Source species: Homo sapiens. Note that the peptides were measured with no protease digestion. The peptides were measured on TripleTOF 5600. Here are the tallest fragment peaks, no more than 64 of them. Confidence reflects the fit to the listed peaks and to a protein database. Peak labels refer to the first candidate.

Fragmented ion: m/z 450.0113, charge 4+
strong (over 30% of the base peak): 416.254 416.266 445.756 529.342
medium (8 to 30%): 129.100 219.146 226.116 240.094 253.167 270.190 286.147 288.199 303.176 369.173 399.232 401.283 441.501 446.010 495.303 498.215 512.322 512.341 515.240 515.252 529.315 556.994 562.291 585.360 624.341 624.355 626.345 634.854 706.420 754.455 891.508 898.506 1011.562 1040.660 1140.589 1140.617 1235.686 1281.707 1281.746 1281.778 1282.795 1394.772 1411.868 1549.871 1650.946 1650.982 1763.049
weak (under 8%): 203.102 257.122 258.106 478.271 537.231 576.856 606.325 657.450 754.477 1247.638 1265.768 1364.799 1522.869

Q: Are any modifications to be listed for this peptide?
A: No, there is none to report.

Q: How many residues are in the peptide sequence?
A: 14 residues.

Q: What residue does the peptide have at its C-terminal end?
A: The residue is glutamine (Q).

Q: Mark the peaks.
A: 240.094 = internal EQ-18, 258.106 = internal EQ, 270.190 = internal RL, 286.147 = y2-17, 303.176 = y2, 369.173 = b3-17, 399.232 = y3-17, 416.266 = y3, 445.756 = precursor-17(4+), 446.010 = precursor-17(4+) 13C, 498.215 = b4-17, 512.322 = y4-17, 515.252 = b4, 529.342 = y4, 556.994 = y13(3+), 562.291 = b9-17(2+), 576.856 = y9-17(2+), 585.360 = y9(2+), 626.345 = b10-17(2+), 634.854 = b10(2+), 657.450 = y5, 706.420 = y11(2+), 754.455 = y6-17, 1040.660 = y8, 1140.589 = b9, 1265.768 = y10-17, 1282.795 = y10, 1364.799 = b11-17, 1394.772 = y11-17, 1411.868 = y11, 1522.869 = y12-17, 1650.946 = y13-18, 1650.982 = b13

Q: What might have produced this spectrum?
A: {"KEQEIERLNKLLRQ": "99%"}

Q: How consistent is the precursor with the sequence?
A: Referenced to the computed m/z of 450.0140, the error is -6.0 ppm.

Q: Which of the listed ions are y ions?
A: y2, y3, y4, y5, y8, y9, y10, y11 and y13.

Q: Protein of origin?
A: Voltage-gated hydrogen channel 1 (HVCN1, Q96D96), residues 252 to 265.